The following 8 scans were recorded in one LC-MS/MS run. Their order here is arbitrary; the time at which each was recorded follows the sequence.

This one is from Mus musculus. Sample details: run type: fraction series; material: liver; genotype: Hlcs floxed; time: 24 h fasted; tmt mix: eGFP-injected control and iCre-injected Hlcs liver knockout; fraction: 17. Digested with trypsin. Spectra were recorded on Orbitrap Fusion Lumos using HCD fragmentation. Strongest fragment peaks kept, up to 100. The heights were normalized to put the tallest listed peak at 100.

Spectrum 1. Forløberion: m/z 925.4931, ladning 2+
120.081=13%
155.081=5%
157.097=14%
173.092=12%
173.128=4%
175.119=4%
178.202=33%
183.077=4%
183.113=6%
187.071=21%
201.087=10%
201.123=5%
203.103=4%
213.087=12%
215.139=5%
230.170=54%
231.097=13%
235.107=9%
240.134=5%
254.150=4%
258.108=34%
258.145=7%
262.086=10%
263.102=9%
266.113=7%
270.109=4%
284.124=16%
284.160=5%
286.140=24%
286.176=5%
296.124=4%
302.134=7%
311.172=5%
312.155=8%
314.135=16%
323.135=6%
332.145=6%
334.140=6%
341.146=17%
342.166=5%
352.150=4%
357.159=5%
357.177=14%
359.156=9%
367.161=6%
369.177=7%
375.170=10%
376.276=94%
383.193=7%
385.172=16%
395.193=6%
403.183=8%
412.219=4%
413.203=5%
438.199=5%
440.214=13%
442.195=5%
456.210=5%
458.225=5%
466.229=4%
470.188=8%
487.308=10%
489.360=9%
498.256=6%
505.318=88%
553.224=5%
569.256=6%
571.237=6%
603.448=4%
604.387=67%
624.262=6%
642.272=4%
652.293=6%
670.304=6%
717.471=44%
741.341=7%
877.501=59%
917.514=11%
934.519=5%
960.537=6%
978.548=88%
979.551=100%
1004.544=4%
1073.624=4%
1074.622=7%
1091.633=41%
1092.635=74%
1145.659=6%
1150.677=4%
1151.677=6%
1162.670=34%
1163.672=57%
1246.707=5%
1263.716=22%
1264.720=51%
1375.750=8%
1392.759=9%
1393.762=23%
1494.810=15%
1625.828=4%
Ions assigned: {"y1": 376.276, "y2": 505.318, "y3": 604.387, "y4": 717.471, "y5": 877.501, "y6": 978.548, "y7": 1091.633, "y8": 1162.670, "y9": 1263.716, "y10": 1392.759, "b2": 157.097, "b3": 286.140, "b4": 357.177, "b5": 458.225, "y2-H2O": 487.308, "y6-H2O": 960.537, "y7-H2O": 1073.624, "b5-H2O": 440.214, "b6-H2O": 569.256, "b7-H2O": 670.304, "b8-H2O": 741.341, "a3": 258.145, "int. AT-H2O": 155.081, "int. AT": 173.092, "int. EA-H2O": 183.077, "int. GE": 187.071, "int. EA": 201.087, "int. TE-CO": 203.103, "int. TE-H2O": 213.087, "int. LT": 215.139, "int. TE": 231.097, "int. GEA": 258.108, "int. TC[Carbamidomethyl]": 262.086, "int. EAT-H2O": 284.124, "int. TAL": 286.176, "int. EAT": 302.134, "int. TET-H2O": 314.135, "int. TET": 332.145, "int. LTC[Carbamidomethyl]-H2O": 357.159, "int. GEAT": 359.156, "int. LTC[Carbamidomethyl]": 375.170, "int. ATET": 403.183, "whole tag": 230.170, "y6 M+1": 979.551}
First choice: VGEATETALTC[Carbamidomethyl]LVEK[TMT6plex]
Reliability: 0.99
Other candidates: none in contention
Elution time: 62.3 minutes

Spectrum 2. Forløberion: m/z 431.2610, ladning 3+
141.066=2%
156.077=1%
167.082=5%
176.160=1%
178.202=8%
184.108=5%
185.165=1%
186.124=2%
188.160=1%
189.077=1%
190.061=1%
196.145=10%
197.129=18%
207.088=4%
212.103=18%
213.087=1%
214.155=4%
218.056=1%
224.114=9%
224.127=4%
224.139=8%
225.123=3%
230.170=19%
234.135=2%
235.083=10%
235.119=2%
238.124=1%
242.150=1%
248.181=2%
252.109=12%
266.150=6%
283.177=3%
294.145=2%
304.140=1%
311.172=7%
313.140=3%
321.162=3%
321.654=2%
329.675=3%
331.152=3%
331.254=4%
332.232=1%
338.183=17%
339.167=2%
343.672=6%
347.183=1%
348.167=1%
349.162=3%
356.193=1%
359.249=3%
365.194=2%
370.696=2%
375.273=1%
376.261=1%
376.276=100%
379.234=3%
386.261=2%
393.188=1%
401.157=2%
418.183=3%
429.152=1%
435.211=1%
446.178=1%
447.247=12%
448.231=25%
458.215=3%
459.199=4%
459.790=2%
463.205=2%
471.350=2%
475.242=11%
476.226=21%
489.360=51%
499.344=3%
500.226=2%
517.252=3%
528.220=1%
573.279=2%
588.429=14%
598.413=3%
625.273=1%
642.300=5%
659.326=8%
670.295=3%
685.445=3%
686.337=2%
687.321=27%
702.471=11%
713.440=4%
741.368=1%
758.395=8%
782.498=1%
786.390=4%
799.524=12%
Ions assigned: {"y1": 376.276, "y2": 489.360, "y3": 588.429, "y4": 702.471, "y5": 799.524, "b2": 242.150, "b3": 356.193, "y1-NH3": 359.249, "y2-H2O": 471.350, "y4-NH3": 685.445, "y5-NH3": 782.498, "b2-H2O": 224.139, "b2-NH3": 225.123, "b3-H2O": 338.183, "b3-NH3": 339.167, "b4-H2O": 475.242, "b4-NH3": 476.226, "b4-H2O^2": 238.124, "b5-NH3": 573.279, "b6-H2O": 686.337, "b6-NH3": 687.321, "b6-H2O^2": 343.672, "b7-NH3": 786.390, "a2": 214.155, "int. PN-CO": 184.108, "int. PN": 212.103, "int. NH-CO": 224.114, "int. HP": 235.119, "int. NH": 252.109, "int. PNV": 311.172, "int. NHP": 349.162, "int. LNH": 365.194, "int. HPNV": 448.231, "int. NHPN": 463.205, "whole tag": 230.170}
First choice: QLNHPNVIK[TMT6plex]
Reliability: 0.99
Other candidates: none in contention
Elution time: 29.3 minutes

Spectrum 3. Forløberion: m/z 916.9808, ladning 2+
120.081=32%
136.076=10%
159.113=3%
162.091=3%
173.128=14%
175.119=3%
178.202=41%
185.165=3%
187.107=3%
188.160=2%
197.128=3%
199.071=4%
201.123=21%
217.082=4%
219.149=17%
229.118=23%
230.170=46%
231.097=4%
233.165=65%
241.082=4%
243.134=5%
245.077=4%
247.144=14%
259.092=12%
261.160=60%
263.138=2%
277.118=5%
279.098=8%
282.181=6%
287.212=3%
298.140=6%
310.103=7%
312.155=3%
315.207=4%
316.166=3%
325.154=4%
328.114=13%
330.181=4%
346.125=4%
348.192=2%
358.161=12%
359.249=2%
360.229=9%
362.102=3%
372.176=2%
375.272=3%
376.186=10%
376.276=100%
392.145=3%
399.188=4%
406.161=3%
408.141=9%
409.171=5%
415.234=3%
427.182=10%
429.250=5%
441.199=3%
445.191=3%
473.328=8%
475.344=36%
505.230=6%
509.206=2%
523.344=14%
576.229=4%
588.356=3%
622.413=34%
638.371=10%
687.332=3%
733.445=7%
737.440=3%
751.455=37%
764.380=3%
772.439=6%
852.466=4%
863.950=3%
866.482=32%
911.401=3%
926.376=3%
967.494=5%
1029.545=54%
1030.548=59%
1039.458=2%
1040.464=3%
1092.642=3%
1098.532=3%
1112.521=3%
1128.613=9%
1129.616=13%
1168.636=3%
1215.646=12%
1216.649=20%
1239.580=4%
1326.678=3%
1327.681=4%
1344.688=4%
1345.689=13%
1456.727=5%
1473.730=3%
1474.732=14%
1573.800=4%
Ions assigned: {"y1": 376.276, "y2": 475.344, "y3": 622.413, "y4": 751.455, "y5": 866.482, "y6": 1029.545, "y7": 1128.613, "y8": 1215.646, "y9": 1344.688, "y10": 1473.730, "b2": 261.160, "b3": 360.229, "y1-NH3": 359.249, "y4-H2O": 733.445, "y9-H2O": 1326.678, "b6-H2O": 687.332, "a2": 233.165, "int. SV-CO": 159.113, "int. SV": 187.107, "int. ES-H2O": 199.071, "int. VE-CO": 201.123, "int. ES": 217.082, "int. FV-CO": 219.149, "int. VE": 229.118, "int. EE-CO": 231.097, "int. EE-H2O": 241.082, "int. DE": 245.077, "int. FV": 247.144, "int. EE": 259.092, "int. VY": 263.138, "int. EF": 277.118, "int. YD": 279.098, "int. EES-H2O": 328.114, "int. EES": 346.125, "int. VEE": 358.161, "int. FVE": 376.186, "int. DEF": 392.145, "int. YDE": 408.141, "int. VEES": 445.191, "int. FVEE": 505.230, "immonium F": 120.081, "immonium Y": 136.076, "whole tag": 230.170, "y6 M+1": 1030.548, "y9-H2O M+1": 1327.681}
First choice: IFVEESVYDEFVK[TMT6plex]
Reliability: 0.99
Other candidates: none in contention
Elution time: 71.2 minutes

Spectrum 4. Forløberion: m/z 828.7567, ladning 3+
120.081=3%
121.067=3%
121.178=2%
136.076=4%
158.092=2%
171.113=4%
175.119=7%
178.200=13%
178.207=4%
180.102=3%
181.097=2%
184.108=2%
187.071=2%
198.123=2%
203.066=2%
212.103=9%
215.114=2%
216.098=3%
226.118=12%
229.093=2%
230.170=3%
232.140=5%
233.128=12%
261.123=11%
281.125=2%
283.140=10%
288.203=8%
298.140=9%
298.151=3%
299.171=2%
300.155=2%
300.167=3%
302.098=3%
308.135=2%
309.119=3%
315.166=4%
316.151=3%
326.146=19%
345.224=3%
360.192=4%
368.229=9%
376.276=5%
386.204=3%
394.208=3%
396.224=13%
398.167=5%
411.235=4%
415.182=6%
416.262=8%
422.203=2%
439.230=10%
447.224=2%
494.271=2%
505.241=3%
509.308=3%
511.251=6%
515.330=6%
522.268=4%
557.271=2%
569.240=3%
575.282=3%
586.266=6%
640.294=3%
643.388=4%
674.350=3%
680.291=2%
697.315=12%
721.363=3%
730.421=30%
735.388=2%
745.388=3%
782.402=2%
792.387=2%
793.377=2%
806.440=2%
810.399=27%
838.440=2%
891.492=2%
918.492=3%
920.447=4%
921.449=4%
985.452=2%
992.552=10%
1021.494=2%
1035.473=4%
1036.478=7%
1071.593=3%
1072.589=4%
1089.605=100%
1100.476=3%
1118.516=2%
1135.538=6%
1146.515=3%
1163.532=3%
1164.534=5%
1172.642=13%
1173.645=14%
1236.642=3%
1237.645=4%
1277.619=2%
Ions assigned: {"y1": 175.119, "y2": 232.140, "y3": 345.224, "y4": 416.262, "y5": 515.330, "y6": 643.388, "y7": 730.421, "y9": 992.552, "y10": 1089.605, "y11": 1236.642, "b2": 171.113, "b3": 300.155, "b4": 415.182, "b6": 640.294, "b7": 697.315, "b8": 810.399, "b10": 1021.494, "b11": 1135.538, "y1-NH3": 158.092, "y2-NH3": 215.114, "y10-H2O": 1071.593, "y11-CH4SO": 1172.642, "b7-NH3": 680.291, "b8-H2O": 792.387, "b8-NH3": 793.377, "b11-NH3": 1118.516, "a8": 782.402, "int. PN-CO": 184.108, "int. GE": 187.071, "int. PQ-CO": 198.123, "int. PN": 212.103, "int. SQ": 216.098, "int. PQ": 226.118, "int. NN": 229.093, "int. PY-CO": 233.128, "int. PY": 261.123, "int. PQG": 283.140, "int. QGI": 299.171, "int. GED": 302.098, "int. VSQ": 315.166, "int. PNN": 326.146, "int. PYV": 360.192, "int. SQVA": 386.204, "int. PQGI": 396.224, "int. DPQG": 398.167, "int. IPNN": 439.230, "int. PYVS": 447.224, "int. PYVSQ": 575.282, "int. PNNLM[Oxidation]": 586.266, "int. PYVSQV": 674.350, "immonium Y": 136.076, "y11-CH4SO M+1": 1173.645, "y11 M+1": 1237.645}
First choice: IGEDPQGIPNNLM[Oxidation]PYVSQVAIGR
Reliability: 0.99
Other candidates: none in contention
Elution time: 62.8 minutes

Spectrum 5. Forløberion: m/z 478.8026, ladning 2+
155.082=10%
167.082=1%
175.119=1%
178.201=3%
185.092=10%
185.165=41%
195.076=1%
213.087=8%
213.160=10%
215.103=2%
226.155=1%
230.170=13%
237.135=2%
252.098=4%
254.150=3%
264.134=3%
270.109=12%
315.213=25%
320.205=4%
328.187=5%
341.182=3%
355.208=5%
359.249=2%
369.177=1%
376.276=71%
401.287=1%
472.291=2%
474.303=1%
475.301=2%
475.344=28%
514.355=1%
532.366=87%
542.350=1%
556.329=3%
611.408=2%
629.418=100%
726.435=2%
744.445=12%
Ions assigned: {"y1": 376.276, "y2": 475.344, "y3": 532.366, "y4": 629.418, "y4^2": 315.213, "y5": 744.445, "b2": 213.160, "b3": 328.187, "y1-NH3": 359.249, "y3-H2O": 514.355, "y4-H2O": 611.408, "y5-H2O": 726.435, "a2": 185.165, "int. PG": 155.082, "int. DP-CO": 185.092, "int. DP": 213.087, "int. VD": 215.103, "int. PGV": 254.150, "int. DPG": 270.109, "int. VDPG": 369.177, "whole tag": 230.170}
First choice: LVDPGVK[TMT6plex]
Reliability: 0.98
Other candidates: none in contention
Elution time: 31.3 minutes

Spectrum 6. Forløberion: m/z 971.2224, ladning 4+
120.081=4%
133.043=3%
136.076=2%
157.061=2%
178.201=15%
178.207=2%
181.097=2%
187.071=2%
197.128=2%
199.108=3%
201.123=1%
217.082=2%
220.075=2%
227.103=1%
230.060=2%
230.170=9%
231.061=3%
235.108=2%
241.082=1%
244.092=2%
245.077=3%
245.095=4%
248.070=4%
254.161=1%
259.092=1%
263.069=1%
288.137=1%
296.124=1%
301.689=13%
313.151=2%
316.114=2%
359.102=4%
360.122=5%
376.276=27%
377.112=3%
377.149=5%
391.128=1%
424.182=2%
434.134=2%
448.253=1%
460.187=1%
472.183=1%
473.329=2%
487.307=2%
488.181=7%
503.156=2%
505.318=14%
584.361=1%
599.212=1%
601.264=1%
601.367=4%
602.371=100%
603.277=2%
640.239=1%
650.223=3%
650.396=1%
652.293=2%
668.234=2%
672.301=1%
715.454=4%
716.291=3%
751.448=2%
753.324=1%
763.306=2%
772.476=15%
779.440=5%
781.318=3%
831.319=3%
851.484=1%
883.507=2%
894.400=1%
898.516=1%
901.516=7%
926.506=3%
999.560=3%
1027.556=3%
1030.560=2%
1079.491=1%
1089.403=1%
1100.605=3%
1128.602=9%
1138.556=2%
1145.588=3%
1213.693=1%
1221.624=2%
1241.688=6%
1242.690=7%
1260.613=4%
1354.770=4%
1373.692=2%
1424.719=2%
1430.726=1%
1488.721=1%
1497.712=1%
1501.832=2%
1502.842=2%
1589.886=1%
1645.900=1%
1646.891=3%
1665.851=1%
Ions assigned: {"y1": 376.276, "y2": 505.318, "y3": 602.371, "y3^2": 301.689, "y4": 715.454, "y5": 772.476, "y6": 901.516, "y7": 1030.560, "y8": 1145.588, "y9": 1260.613, "y10": 1373.692, "b2": 248.070, "b3": 377.112, "b4": 434.134, "b6": 668.234, "b7": 781.318, "b8": 894.400, "y2-H2O": 487.307, "y3-H2O": 584.361, "y6-H2O": 883.507, "b2-H2O": 230.060, "b3-H2O": 359.102, "b5-H2O": 503.156, "b6-H2O": 650.223, "b7-H2O": 763.306, "a1": 133.043, "a2": 220.075, "a6": 640.239, "a7": 753.324, "int. EG": 187.071, "int. PV": 197.128, "int. EP-CO": 199.108, "int. VT": 201.123, "int. SE": 217.082, "int. EP": 227.103, "int. DD": 231.061, "int. SF": 235.108, "int. EE-H2O": 241.082, "int. DQ": 244.092, "int. DE": 245.077, "int. PM[Oxidation]": 245.095, "int. PR": 254.161, "int. EE": 259.092, "int. M[Oxidation]D": 263.069, "int. EEG": 316.114, "int. PM[Oxidation]D": 360.122, "int. M[Oxidation]DQ": 391.128, "int. PM[Oxidation]DQ": 488.181, "int. PM[Oxidation]DQL": 601.264, "int. PRPVTV": 650.396, "int. PM[Oxidation]DQLD": 716.291, "immonium F": 120.081, "whole tag": 230.170}
First choice: C[Carbamidomethyl]SEGSFLLTTFPRPVTVEPM[Oxidation]DQLDDEEGLPEK[TMT6plex]
Reliability: 0.85
Other candidates: another sequence or form (0.15)
Elution time: 67.8 minutes

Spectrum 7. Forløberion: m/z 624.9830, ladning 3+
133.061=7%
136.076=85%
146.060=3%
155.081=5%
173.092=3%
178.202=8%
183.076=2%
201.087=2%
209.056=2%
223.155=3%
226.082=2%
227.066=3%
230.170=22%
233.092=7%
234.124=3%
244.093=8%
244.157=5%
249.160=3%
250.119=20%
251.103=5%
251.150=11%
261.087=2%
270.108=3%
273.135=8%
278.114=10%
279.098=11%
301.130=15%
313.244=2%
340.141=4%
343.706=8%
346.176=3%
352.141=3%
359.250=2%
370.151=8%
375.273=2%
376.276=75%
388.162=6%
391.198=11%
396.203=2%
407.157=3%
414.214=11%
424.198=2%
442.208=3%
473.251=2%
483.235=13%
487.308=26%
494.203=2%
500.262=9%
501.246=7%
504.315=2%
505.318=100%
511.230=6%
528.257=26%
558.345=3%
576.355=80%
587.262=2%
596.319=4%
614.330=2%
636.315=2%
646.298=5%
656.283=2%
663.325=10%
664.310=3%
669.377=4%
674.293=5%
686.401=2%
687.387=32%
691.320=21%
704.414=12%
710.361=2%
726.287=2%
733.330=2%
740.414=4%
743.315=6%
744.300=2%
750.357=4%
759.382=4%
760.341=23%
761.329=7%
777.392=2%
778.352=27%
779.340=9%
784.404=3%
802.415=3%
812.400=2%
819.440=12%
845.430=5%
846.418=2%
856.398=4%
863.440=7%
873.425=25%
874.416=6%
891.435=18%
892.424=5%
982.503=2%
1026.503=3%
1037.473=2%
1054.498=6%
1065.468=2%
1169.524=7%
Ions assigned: {"y1": 376.276, "y2": 505.318, "y3": 576.355, "y4": 704.414, "y5": 819.440, "y6": 982.503, "b2": 278.114, "b3": 391.198, "b4": 528.257, "b5": 691.320, "b6": 778.352, "b7": 891.435, "b8": 1054.498, "b9": 1169.524, "y1-NH3": 359.250, "y2-H2O": 487.308, "y2-H2O^2": 244.157, "y3-H2O": 558.345, "y4-H2O": 686.401, "y4-NH3": 687.387, "y4-H2O^2": 343.706, "y5-NH3": 802.415, "b2-NH3": 261.087, "b4-NH3": 511.230, "b5-NH3": 674.293, "b6-H2O": 760.341, "b6-NH3": 761.329, "b7-H2O": 873.425, "b7-NH3": 874.416, "b8-NH3": 1037.473, "a2": 250.119, "a4": 500.262, "a5": 663.325, "a6": 750.357, "a7": 863.440, "a8": 1026.503, "int. AE-CO": 173.092, "int. AE-H2O": 183.076, "int. AE": 201.087, "int. LH-CO": 223.155, "int. YS-H2O": 233.092, "int. DQ": 244.093, "int. YS": 251.103, "int. LH": 251.150, "int. HY-CO": 273.135, "int. YD": 279.098, "int. HY": 301.130, "int. HYS-H2O": 370.151, "int. HYS": 388.162, "int. YDQ": 407.157, "int. YLH": 414.214, "int. LHYS": 501.246, "immonium Y": 136.076, "whole tag": 230.170}
First choice: NYLHYSLYDQAEK[TMT6plex]
Reliability: 0.99
Other candidates: none in contention
Elution time: 51.8 minutes

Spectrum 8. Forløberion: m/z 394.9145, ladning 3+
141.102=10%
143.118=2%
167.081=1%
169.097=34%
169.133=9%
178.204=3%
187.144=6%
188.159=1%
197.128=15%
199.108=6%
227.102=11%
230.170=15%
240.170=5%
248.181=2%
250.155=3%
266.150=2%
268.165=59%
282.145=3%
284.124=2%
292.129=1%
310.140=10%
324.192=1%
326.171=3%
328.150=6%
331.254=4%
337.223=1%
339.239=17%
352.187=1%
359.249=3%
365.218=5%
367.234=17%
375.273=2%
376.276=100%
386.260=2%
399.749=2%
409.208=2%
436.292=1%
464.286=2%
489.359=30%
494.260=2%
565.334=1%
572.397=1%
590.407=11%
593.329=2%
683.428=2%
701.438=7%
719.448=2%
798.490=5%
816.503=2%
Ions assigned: {"y1": 376.276, "y2": 489.359, "y3": 590.407, "y4": 719.448, "y5": 816.503, "b2": 197.128, "b3": 268.165, "b4": 367.234, "b5": 464.286, "b6": 593.329, "y1-NH3": 359.249, "y3-H2O": 572.397, "y4-H2O": 701.438, "y5-H2O": 798.490, "y5-H2O^2": 399.749, "b3-H2O": 250.155, "a2": 169.133, "a3": 240.170, "a4": 339.239, "a5": 436.292, "a6": 565.334, "int. PA-CO": 141.102, "int. PA": 169.097, "int. PE-CO": 199.108, "int. PE": 227.102, "int. PET-H2O": 310.140, "int. VPE": 326.171, "int. PET": 328.150, "int. PAVP": 365.218, "int. PAVPE": 494.260, "whole tag": 230.170}
First choice: VPAVPETLK[TMT6plex]
Reliability: 0.99
Other candidates: none in contention
Elution time: 45.2 minutes